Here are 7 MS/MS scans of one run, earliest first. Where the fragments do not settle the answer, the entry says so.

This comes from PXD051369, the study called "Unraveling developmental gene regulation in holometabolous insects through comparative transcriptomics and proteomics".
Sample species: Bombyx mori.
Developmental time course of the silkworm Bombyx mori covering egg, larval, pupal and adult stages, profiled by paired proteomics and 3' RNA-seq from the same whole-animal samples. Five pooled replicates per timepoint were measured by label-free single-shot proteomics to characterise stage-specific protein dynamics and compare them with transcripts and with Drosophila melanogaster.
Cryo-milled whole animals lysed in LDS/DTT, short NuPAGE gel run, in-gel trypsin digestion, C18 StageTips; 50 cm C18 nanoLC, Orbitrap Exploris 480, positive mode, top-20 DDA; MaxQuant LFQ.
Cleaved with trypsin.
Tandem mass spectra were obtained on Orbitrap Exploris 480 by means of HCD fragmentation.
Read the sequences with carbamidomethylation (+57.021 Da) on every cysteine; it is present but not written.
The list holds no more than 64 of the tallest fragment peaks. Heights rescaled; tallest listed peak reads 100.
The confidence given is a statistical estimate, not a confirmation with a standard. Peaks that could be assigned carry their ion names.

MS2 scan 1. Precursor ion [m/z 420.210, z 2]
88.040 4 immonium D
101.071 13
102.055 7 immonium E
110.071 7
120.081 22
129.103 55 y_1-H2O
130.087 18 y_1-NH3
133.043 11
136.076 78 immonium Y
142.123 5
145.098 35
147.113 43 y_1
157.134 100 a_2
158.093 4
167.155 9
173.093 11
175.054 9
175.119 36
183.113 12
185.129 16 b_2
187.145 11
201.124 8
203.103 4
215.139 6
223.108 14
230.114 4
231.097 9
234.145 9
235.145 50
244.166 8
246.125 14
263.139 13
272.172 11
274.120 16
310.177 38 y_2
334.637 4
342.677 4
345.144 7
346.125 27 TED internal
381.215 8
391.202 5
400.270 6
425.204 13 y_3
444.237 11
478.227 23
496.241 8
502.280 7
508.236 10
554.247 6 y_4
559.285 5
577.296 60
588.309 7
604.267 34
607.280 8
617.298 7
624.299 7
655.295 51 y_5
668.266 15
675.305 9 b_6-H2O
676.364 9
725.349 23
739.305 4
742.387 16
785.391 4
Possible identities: {"AITEDYK": 0.90}

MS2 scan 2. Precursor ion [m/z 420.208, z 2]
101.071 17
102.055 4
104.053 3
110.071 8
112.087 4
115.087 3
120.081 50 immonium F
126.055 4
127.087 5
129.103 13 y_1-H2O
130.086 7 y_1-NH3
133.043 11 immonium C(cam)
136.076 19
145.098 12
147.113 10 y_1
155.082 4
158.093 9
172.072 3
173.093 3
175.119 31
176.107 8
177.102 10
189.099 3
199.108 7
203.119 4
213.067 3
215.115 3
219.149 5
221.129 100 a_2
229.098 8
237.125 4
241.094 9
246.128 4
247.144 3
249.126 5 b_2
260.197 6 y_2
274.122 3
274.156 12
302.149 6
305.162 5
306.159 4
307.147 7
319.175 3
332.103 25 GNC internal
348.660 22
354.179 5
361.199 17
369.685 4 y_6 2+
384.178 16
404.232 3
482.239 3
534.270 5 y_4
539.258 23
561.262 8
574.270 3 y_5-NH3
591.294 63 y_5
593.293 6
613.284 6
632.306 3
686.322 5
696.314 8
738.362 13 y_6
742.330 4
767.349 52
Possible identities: {"TFGNCLK": 0.80, "something unlisted": 0.20}

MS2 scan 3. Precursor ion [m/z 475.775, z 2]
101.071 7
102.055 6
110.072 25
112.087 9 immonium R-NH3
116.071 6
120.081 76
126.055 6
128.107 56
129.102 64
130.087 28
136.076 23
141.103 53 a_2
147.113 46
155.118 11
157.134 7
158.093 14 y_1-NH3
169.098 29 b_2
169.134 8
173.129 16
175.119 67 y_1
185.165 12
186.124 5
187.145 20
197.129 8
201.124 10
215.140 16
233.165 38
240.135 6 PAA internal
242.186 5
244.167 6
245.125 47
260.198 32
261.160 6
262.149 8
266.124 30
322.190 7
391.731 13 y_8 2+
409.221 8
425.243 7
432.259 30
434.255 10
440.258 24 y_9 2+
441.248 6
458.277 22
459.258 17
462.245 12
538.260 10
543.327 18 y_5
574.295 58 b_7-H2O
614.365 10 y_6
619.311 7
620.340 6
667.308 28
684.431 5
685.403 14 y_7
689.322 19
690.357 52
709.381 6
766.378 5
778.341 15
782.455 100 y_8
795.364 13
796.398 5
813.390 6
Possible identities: {"APPAAPSALR": 0.95}

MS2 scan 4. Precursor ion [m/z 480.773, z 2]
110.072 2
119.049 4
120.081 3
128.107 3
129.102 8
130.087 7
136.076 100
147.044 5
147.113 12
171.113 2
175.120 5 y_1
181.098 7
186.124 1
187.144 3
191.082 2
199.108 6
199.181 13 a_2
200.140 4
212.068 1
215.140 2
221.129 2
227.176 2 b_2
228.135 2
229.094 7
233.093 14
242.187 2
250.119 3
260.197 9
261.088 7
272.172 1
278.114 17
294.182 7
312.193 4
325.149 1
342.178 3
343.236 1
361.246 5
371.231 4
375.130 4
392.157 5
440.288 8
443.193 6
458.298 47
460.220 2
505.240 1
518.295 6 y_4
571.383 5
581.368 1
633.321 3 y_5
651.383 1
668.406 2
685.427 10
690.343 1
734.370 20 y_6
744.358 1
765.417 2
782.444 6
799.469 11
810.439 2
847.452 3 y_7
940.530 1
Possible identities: {"IITDTLER": 0.85, "something unlisted": 0.15}
Likely co-fragmented peptide: YNNIPTIK/2 at m/z 481.77, with y_1 147.11, y_2 260.20, b_2 278.11, y_3 361.25, b_3 392.16, y_4 458.30, b_4 505.24, y_5 571.38, y_6 685.43, y_7 799.47

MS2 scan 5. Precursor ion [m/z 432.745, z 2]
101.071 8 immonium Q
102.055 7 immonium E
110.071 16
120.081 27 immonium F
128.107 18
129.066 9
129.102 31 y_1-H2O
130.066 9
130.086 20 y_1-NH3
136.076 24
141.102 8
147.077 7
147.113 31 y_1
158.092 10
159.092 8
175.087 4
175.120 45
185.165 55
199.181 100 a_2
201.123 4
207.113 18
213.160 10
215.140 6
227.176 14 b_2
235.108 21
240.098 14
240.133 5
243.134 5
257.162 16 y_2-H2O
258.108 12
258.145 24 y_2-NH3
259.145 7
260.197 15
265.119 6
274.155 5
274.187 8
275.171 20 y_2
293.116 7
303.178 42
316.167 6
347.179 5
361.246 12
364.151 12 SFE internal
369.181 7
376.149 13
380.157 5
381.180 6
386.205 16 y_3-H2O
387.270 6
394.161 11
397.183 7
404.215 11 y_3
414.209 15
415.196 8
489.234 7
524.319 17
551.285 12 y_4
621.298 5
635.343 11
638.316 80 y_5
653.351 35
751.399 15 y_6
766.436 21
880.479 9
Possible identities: {"LISFEQK": 0.98}

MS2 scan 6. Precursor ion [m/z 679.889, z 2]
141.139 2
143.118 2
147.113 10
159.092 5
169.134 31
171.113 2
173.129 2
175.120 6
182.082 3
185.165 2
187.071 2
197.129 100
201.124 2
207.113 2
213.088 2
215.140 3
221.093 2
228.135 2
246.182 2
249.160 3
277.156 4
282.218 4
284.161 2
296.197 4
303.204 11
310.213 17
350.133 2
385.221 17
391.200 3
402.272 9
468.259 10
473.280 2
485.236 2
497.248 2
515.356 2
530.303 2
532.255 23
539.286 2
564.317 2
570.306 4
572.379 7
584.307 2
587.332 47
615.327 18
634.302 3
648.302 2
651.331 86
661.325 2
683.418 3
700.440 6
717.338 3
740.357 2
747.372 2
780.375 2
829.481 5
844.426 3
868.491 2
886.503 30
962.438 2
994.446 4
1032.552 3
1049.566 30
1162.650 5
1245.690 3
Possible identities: no peptide assigned

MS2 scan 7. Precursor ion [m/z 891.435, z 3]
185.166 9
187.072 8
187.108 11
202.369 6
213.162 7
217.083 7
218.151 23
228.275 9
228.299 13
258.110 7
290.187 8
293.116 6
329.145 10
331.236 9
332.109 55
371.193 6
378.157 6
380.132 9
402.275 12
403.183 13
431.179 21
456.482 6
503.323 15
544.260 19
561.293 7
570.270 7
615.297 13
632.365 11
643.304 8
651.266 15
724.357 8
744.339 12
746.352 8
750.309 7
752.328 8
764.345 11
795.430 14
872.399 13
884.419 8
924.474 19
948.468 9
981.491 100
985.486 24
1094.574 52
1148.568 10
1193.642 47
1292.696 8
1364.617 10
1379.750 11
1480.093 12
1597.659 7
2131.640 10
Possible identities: not identified
Several fragments fit a peptide of similar m/z: TDDVLAEQLYM[Oxidation]SVVIGEYETAIAK/3 at m/z 892.11, with b_2 217.08, y_2 218.15, y_3 331.24, b_3 332.11, b_4 431.18, y_5 503.32, b_5 544.26, b_6 615.30, y_6 632.37, b_7 744.34, b_8 872.40, y_8 924.47, y_9 981.49, b_9 985.49, y_10 1094.57, y_11 1193.64, y_13 1379.75